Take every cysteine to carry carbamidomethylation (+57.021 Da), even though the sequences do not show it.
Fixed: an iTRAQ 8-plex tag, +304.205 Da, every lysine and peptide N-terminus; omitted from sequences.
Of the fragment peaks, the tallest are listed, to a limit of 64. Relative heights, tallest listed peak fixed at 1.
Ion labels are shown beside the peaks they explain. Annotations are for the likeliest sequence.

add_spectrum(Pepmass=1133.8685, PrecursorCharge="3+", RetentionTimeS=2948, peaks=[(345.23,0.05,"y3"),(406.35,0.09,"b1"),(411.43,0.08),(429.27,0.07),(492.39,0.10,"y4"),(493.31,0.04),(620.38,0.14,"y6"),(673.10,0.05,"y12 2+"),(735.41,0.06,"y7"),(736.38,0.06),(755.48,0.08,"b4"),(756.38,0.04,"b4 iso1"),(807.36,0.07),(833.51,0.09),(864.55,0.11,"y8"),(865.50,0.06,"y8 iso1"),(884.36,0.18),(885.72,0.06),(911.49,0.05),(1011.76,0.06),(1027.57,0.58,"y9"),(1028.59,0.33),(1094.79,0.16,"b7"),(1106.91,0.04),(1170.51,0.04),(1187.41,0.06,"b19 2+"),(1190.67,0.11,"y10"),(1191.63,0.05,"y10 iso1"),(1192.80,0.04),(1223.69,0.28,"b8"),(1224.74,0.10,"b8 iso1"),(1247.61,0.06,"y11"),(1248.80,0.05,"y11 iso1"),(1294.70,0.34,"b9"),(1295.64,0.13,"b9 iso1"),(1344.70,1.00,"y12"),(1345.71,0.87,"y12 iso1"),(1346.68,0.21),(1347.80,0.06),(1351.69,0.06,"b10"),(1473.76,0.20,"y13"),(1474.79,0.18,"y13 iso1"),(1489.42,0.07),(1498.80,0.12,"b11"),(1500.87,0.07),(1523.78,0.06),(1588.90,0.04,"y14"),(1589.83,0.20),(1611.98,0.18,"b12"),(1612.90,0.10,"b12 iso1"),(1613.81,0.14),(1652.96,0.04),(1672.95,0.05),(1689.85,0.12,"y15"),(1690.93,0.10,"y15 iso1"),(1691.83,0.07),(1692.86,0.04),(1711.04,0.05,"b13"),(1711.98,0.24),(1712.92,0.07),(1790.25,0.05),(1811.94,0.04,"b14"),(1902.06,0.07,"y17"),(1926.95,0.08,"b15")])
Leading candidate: TFSDEPLEAGM[Oxidation]IVTDEPGYYEDGAFGIR
Probability: 0.99
Runners-up: nothing close
Modifications: oxidation on M11
Calculated monoisotopic mass: 3398.5807 Da
Explained intensity: 69%
Cleavages seen: 20 of 27
Neutral mass: 3398.584 Da
Order not fixed by the main ion series: F2-D4, E5-L7, G23-A24, G26-R28

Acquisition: Species of origin: Rattus rattus. The sample: material: INS-1E insulinoma cells; strain: INS-1E. The proteins had been digested by trypsin. The peptide ions were fragmented by CID; the mass spectrometer was LTQ Orbitrap Velos. Expect fragment mass errors of up to 0.5 m/z.